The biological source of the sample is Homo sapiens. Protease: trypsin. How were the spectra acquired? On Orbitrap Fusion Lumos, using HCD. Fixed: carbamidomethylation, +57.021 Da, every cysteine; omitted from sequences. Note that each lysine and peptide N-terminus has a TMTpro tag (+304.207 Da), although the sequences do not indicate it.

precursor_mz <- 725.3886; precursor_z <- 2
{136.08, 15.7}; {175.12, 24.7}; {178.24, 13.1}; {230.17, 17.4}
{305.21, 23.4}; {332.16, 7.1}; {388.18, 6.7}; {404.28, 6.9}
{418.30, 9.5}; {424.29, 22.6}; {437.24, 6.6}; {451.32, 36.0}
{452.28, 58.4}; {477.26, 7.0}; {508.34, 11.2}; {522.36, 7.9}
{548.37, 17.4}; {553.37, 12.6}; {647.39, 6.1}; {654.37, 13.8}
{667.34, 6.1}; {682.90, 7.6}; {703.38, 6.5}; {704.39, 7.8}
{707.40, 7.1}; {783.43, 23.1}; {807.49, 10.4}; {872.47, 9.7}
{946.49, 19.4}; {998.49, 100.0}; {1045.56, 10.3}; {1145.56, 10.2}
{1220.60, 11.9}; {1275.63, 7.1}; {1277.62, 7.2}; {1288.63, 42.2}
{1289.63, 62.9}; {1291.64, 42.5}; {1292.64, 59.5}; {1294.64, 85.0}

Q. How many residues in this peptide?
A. The peptide is 9 residues long.

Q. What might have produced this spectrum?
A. {"FPYAYVTER": "99%"}

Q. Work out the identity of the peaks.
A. Y immonium (136.08), y1+ (175.12), tag ion (305.21), int. PYA (332.16), y3-NH3+ (388.18), a1+ (424.29), b1+ (452.28), y5+ (667.34), b4+ (783.43), b5+ (946.49), y8+ (998.49), b6+ (1045.56)

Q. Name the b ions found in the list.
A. b1, b4, b5 and b6.